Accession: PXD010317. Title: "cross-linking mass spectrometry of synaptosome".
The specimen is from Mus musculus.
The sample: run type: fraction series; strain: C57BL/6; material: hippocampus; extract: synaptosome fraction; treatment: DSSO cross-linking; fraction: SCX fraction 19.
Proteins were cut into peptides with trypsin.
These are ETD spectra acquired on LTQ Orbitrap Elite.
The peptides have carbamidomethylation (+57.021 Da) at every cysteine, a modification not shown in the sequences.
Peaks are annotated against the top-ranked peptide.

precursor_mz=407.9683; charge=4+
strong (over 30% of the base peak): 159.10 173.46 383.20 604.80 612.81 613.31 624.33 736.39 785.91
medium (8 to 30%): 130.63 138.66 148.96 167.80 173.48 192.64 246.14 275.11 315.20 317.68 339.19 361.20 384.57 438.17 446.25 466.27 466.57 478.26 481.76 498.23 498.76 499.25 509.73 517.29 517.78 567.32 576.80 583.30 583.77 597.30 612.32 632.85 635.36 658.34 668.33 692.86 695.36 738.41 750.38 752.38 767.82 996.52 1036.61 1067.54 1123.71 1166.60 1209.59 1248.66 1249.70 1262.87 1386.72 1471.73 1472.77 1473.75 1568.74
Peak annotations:
m/z 159.10: z1
m/z 246.14: c2
m/z 315.20: z2
m/z 317.68: z5^2
m/z 361.20: z6^2
m/z 383.20: c3
m/z 446.25: z8^2
m/z 478.26: z3
m/z 481.76: z9^2
m/z 498.23: c4
m/z 498.76: c10^2
m/z 517.29: z10^2
m/z 576.80: c12^2
m/z 597.30: c5
m/z 624.33: z12^2
m/z 658.34: c13^2
m/z 668.33: c6
m/z 692.86: z13^2
m/z 736.39: c14^2
m/z 750.38: z14^2
m/z 996.52: c10
m/z 1248.66: z12+1
Proposed sequence: LDHDVAAAVSGVYRR
ID confidence: almost certain, 99%
Next best: none in contention
Mods: none | Molecular formula: C70H113N23O22 | Monoisotopic mass: 1627.8431 Da | Mass error: +0.6 ppm | Explained intensity: 45% | Backbone bonds with an ion: 12 of 14 | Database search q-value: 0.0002 | Protein match: Biogenesis of lysosome-related organelles complex 1 subunit 3 (Bloc1s3, Q5U5M8) | Species: Mus musculus | Measured neutral mass: 1627.844 Da | Residues the ladder does not order: A8-V9, G11-V12